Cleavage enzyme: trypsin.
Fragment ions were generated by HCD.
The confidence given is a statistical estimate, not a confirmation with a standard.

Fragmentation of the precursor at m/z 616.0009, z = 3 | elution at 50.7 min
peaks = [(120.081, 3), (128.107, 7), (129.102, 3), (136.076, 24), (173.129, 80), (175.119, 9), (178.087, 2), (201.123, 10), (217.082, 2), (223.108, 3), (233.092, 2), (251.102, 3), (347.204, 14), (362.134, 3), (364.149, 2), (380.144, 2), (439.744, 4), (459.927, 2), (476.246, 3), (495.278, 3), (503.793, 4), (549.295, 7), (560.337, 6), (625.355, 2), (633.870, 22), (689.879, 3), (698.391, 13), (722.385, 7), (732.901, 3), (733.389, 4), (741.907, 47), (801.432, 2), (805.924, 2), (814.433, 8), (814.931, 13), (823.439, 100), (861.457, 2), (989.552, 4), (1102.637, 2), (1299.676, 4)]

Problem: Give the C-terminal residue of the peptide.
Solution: That is arginine (R).

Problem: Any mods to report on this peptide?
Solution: No modifications to list.

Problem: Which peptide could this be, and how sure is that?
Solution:
#1 SIYSEFLKRFVEATR (confidence 99%)

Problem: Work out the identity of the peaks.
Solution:
y1 +R	175.12
y3 +AT	347.20
y4 +E	476.25
y6 +FV	722.39
y7++ +R	439.74
y8++ +K	503.79
y9++ +L	560.34
y10++ +F	633.87
y11++ +E	698.39
y12++ +S	741.91
y13++ +Y	823.44
y13+++	549.30
b2 +SI	201.12
y7-NH3	861.46
y8-NH3	989.55
y8-NH3++	495.28
y9-NH3	1102.64
y10-NH3++	625.36
y11-NH3++	689.88
y12-H2O++	732.90
y12-NH3++	733.39
y13-H2O++	814.43
y13-NH3++	814.93
a2	173.13
int SE	217.08
int YS-CO	223.11
int YS-H2O	233.09
int YS	251.10
int YSE-H2O	362.13
int SEF	364.15
int YSE	380.14
immonium F	120.08
immonium Y	136.08